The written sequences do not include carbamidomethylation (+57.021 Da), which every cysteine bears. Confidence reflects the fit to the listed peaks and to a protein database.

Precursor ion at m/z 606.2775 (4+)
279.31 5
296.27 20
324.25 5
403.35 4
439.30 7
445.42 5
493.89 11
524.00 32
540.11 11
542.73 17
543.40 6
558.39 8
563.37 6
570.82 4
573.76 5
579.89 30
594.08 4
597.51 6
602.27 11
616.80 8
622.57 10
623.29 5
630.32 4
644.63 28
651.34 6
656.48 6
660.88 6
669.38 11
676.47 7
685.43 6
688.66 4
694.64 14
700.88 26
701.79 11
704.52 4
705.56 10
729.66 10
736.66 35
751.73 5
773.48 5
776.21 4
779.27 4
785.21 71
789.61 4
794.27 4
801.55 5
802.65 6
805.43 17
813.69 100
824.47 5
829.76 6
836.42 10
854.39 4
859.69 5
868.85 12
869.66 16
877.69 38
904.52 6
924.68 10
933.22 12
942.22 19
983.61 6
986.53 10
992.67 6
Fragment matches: 403.35 [y3] | 669.38 [y5] | 644.63 [y9^2] | 700.88 [y10^2] | 736.66 [y11^2] | 785.21 [y12^2] | 524.00 [y12^3] | 813.69 [y13^2] | 542.73 [y13^3] | 992.67 [y16^2] | 324.25 [b2] | 439.30 [b3] | 854.39 [b7] | 779.27 [b6-18] | 836.42 [b7-18] | 540.11 [b4 or y4] | 877.69 [y14^2 or b14^2] | 942.22 [y15^2 or b15^2]
Ranked matches: {"CYDTEQGPAIFRWEEHLDR": "almost certain"}
Chemical formula: C106H152N30O34S
Calculated mass: 2421.0808 Da
Explained intensity: 54%
Backbone bonds with an ion: 9 of 18
Residues the ladder does not order: C1-Y2, T4-Q6, F11-E14, E15-H16, L17-R19

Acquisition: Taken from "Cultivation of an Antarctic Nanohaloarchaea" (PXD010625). Recorded for this sample: run type: fraction series; organism: Candidatus Nanohaloarchaeum antarcticus with Halorubrum lacusprofundi (enrichment co-culture); material: cells (whole cell protein extract); extract: SDS-PAGE gel slice, in-gel trypsin digest; fraction: gel slice below 52 kDa. Enzyme: trypsin. Data were collected on Orbitrap Fusion Lumos. Fragment m/z values are accurate only to about 0.5.